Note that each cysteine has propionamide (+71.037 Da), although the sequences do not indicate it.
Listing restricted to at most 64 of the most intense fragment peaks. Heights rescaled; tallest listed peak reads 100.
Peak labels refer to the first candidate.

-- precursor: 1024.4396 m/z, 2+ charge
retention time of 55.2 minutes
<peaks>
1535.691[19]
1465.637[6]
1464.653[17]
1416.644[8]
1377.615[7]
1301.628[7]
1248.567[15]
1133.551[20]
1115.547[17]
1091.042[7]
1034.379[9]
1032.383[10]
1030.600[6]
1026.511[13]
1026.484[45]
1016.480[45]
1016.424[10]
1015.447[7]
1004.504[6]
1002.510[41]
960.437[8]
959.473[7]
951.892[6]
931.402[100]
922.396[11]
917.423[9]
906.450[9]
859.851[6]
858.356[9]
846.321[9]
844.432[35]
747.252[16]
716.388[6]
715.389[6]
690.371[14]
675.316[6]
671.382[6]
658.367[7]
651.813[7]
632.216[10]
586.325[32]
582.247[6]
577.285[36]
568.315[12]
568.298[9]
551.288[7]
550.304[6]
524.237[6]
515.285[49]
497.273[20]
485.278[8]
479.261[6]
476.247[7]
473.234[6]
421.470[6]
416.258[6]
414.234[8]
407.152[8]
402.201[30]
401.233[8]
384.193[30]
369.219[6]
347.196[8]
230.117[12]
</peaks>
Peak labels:
632.216,b5
658.367,y6
715.389,y7
844.432,y8
922.396,y16-H2O++
931.402,y16++
1016.480,y10
1032.383,b8
1115.547,y11
1301.628,y12
1416.644,y13
First choice: GEPCCDWVGDEGAGHFVK (prob. 0.99)
Modifications: only the fixed ones; Formula: C88H126N24O29S2; Calculated monoisotopic mass: 2046.8564 Da; Explained intensity: 27%; Backbone bonds with an ion: 8 of 17; Precursor neutral mass: 2046.865 Da; Order not fixed by the main ion series: G1-E2, P3-C5, G9-D10, A13-K18

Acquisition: Biological source: Homo sapiens. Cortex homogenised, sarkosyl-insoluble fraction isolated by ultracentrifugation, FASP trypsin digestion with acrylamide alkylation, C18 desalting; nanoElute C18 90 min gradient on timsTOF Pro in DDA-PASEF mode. Experimental condition: material: cerebral cortex; clinical group: Alzheimer disease; extract: sarkosyl-insoluble fraction. Digestion was done with trypsin. Which instrument? timsTOF Pro.